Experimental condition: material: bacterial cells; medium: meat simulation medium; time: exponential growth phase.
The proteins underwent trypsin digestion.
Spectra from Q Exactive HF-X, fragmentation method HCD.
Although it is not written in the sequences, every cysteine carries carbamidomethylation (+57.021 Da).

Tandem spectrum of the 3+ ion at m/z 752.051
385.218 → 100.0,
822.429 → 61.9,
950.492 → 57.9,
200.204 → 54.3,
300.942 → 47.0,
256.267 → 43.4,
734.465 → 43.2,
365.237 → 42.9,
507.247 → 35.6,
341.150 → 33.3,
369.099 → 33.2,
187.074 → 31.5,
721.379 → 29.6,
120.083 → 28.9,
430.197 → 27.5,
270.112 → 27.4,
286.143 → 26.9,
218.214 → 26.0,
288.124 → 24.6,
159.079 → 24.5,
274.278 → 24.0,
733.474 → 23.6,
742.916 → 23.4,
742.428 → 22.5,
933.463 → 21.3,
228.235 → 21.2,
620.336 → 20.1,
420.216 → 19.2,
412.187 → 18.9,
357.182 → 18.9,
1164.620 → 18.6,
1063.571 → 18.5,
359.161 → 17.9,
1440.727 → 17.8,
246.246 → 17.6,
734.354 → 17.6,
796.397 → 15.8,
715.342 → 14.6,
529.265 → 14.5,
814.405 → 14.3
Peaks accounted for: {"420.216": "y4", "507.247": "y5", "620.336": "y6", "721.379": "y7", "822.429": "y8", "950.492": "y9", "1063.571": "y10", "1164.620": "y11", "1440.727": "y13", "187.074": "b2", "288.124": "b3", "359.161": "b4", "430.197": "b5", "529.265": "b6", "715.342": "b8", "814.405": "b9", "933.463": "y9-NH3", "270.112": "b3-H2O", "341.150": "b4-H2O", "412.187": "b5-H2O", "796.397": "b9-H2O", "159.079": "a2", "286.143": "internal AVD", "357.182": "internal AAVD", "120.083": "immonium F"}
Assignment: DATAAVDAVFETIQTTLSSGEK
Assignment confidence: 99%
Close rivals: n/a
Modifications: none
Elemental formula: C96H156N24O38
Calculated monoisotopic mass: 2253.1012 Da
Intensity explained: 54%
Bond coverage: 15 of 21
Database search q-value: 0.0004
Source protein: DNA-binding protein HU (RAK27_17515, A0AAW9KA31)
Organism: Carnobacterium maltaromaticum
Stretches of unproven order: D1-A2, D7-A8, F10-E11, S19-K22